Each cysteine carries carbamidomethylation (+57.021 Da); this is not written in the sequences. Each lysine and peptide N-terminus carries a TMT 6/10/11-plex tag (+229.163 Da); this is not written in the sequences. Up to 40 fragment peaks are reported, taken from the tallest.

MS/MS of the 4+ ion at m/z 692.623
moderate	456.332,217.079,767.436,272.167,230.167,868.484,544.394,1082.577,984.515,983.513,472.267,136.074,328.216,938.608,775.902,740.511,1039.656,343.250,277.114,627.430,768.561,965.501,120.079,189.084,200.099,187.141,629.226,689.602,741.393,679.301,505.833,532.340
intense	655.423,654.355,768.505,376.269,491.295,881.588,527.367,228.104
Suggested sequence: LLAQLLGTSEEDSVVDTIYDK (almost certain, 99%)
Formula: C117[13C]8H205N25[15N]2O42; Share of listed intensity explained: 81%; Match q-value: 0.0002; Source protein: MYG1 exonuclease (Myg1, Q9JK81); Observed mass: 2766.463 Da; Order taken from the database: S9-V14
Peak assignments: y1 376.269, y2 491.295, y3 654.355, y4 767.436, y5 868.484, y6 983.513, y7 1082.577, b1 343.250, b2 456.332, b3 527.367, b4 655.423, b5 768.505, b6 881.588, b7 938.608, b8 1039.656, y6-H2O 965.501, a4 627.430, a5 740.511, internal TS 189.084, internal AQ 200.099, internal SE 217.079, Imm-Y 136.074, tag ion 230.167, y6 13C 984.515

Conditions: The sample is from Mus musculus. Experimental condition: run type: fraction series; material: striatum; mixed conditions: vehicle + L-dopa and sitagliptin + L-dopa; fraction: fraction 09. Proteolysis was carried out with trypsin. Acquisition: HCD on Orbitrap Exploris 240.